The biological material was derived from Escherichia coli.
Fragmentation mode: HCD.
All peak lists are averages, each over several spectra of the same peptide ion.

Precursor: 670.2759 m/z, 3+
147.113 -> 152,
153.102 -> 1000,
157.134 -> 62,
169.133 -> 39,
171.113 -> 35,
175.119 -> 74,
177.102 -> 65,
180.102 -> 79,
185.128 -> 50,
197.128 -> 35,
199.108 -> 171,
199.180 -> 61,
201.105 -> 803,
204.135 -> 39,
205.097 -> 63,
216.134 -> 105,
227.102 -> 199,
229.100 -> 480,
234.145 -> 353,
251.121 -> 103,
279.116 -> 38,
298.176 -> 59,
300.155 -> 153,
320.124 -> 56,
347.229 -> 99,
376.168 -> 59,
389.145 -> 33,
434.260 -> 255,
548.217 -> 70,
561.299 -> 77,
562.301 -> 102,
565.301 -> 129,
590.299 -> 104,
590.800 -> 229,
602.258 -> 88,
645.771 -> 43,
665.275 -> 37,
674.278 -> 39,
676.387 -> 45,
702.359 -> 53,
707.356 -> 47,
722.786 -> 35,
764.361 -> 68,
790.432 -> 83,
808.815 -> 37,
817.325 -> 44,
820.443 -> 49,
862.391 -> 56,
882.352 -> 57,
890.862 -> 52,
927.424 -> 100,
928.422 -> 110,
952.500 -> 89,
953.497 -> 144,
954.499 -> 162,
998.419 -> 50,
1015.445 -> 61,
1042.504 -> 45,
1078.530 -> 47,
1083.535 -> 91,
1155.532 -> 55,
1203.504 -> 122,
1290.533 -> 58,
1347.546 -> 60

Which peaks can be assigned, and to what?
y1+ (147.113); y2+ (234.145); y3+ (347.229); y4+ (434.260); y5+ (565.301); y6+ (702.359); y7+ (862.391); y10+ (1203.504); y10++ (602.258); y11+ (1290.533); y11++ (645.771); y12++ (674.278); y15++ (817.325); y16++ (890.862); b2+ (229.100); b3+ (376.168); b5+ (548.217); y2-H2O+ (216.134); y12-H2O++ (665.275); y15-NH3++ (808.815); y16-NH3++ (882.352); a2+ (201.105); internal FG-CO (177.102); internal FG (205.097); internal MF-CO (251.121); internal MF (279.116); internal FGD (320.124)

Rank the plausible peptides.
#1 PMFGDNGSGM(+15.99)HC(+57.02)HMSLSK, 0.98

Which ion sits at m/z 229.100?
mz=229.100; ion=b2+; description=the first 2 residues (PM), charge 1+